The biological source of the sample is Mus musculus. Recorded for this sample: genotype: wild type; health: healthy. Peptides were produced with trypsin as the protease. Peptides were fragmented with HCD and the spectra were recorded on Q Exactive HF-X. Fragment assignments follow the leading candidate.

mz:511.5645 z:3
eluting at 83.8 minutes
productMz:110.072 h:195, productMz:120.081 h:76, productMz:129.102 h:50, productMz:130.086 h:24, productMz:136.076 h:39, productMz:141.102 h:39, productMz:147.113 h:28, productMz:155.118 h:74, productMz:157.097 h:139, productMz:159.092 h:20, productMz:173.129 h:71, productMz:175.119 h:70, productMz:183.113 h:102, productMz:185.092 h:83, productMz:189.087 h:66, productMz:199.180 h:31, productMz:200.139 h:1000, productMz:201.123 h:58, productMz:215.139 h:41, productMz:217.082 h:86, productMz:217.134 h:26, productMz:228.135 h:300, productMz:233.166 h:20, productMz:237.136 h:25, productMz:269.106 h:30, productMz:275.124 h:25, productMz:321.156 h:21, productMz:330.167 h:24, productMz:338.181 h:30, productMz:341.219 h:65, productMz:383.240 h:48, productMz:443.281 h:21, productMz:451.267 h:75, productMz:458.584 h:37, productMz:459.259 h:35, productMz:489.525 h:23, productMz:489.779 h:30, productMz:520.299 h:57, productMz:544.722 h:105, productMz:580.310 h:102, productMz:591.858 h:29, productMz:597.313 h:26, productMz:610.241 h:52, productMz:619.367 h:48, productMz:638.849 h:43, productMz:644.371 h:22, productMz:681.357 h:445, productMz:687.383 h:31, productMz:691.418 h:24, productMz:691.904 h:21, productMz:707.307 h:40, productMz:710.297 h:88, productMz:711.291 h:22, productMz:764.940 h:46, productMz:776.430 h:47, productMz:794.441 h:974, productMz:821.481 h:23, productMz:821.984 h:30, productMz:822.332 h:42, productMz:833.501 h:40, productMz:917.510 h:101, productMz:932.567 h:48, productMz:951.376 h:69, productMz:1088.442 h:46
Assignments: 110.072 -> H immonium, 159.092 -> W immonium, 173.129 -> a2, 175.119 -> y1, 183.113 -> b2-18, 201.123 -> b2, 544.722 -> y7^2, 610.241 -> y8^2, 707.307 -> y4, 710.297 -> y10^2, 822.332 -> y5, 951.376 -> y6, 1088.442 -> y7
Leading candidate: ISIMHEDWC[+57.0215]WR
How sure: 0.99
Alternatives: none
PTMs: carbamidomethylation on C9; Molecular formula: C68H97N19O18S2; Calculated mass: 1531.6700 Da; Mass error: +1.1 ppm; Intensity explained: 17%; Backbone bonds with an ion: 8 of 10; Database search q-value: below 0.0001; Protein's organism: Mus musculus